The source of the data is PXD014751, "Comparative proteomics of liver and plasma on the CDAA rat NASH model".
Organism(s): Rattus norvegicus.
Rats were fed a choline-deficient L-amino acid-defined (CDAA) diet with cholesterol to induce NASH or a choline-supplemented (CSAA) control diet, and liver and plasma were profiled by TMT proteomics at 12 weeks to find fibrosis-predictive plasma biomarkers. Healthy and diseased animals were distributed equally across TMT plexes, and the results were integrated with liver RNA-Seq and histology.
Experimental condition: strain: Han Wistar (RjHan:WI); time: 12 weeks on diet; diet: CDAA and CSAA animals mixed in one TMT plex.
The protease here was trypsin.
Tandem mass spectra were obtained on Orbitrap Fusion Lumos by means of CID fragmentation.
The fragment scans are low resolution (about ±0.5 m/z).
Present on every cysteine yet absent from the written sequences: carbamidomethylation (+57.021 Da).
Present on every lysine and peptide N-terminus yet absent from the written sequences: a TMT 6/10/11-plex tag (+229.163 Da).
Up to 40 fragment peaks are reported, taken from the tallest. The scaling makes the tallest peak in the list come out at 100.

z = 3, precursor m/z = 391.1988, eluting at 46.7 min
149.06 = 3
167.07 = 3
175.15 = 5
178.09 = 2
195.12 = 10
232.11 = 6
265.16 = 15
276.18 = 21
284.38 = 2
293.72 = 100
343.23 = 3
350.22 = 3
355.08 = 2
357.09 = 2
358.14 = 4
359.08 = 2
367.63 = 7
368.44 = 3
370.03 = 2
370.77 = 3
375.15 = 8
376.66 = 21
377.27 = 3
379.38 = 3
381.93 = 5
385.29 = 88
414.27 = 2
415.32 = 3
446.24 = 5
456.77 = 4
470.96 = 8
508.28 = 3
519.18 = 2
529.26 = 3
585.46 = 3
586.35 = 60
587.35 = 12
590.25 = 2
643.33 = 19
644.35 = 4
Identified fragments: y1 = 175.15; y2 = 232.11; y4 = 529.26; y4^2+ = 265.16; y8^2+ = 415.32; b1 = 343.23; b2 = 414.27; b5 = 643.33; b7^2+ = 470.96; y3-17 = 375.15; y5^2+ or b4^2+ = 293.72; b4 or y5 = 586.35; parent-18^3+ = 385.29; b5 13C = 644.35
Proposed peptides:
* IAGDGHCGR 0.99
Mass error: -1.8 ppm
Explained intensity: 71%
Observed mass: 1170.575 Da